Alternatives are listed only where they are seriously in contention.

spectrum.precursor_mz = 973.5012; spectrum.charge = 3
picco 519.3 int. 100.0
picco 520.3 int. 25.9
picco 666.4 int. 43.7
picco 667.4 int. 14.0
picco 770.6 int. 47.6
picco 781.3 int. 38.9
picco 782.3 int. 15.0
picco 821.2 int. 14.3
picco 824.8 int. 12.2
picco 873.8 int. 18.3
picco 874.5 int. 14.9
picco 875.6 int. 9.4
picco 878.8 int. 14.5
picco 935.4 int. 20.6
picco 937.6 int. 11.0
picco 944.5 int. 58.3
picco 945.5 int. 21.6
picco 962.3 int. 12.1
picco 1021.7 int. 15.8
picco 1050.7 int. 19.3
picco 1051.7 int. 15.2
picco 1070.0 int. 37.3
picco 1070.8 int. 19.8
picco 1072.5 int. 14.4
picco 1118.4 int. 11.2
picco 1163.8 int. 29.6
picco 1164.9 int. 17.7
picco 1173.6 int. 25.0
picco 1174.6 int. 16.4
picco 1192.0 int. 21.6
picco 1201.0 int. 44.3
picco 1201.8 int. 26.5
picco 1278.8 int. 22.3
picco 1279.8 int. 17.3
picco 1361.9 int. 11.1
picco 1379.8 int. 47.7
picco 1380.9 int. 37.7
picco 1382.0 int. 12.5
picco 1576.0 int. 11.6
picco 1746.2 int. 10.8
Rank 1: LLDTPIK[+42.0106]NLLDTPVK[+42.0106]TQYDFPSC[+57.0215]R
Estimated probability: 0.90
PTMs: acetylation on K7, acetylation on K15 and carbamidomethylation on C23; Error: -2.7 ppm; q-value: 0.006; Organism: Homo sapiens
Matched peaks: y4 519.3 | y5 666.4 | y6 781.3 | y7 944.5 | y8 1072.5 | y9 1173.6 | y12++ 770.6 | y13++ 821.2 | y14++ 878.8 | y15++ 935.4 | b8 937.6 | b9 1050.7 | b10 1163.8 | b11 1278.8 | b12 1379.8 | b14 1576.0 | b15 1746.2 | b15++ 873.8 | b18++ 1070.0 | b20++ 1201.0 | b12-H2O 1361.9 | b19-H2O++ 1118.4 | y4 isotope 520.3 | y5 isotope 667.4 | y6 isotope 782.3 | y7 isotope 945.5 | b9 isotope 1051.7 | b10 isotope 1164.9 | y9 isotope 1174.6 | b11 isotope 1279.8 | b12 isotope 1380.9

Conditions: Sample organism: Homo sapiens. The peptides come from proteins digested with trypsin. The instrument was LTQ Orbitrap Elite, and the fragmentation method was CID. Fragment masses are of low resolution, good to about 0.5 m/z.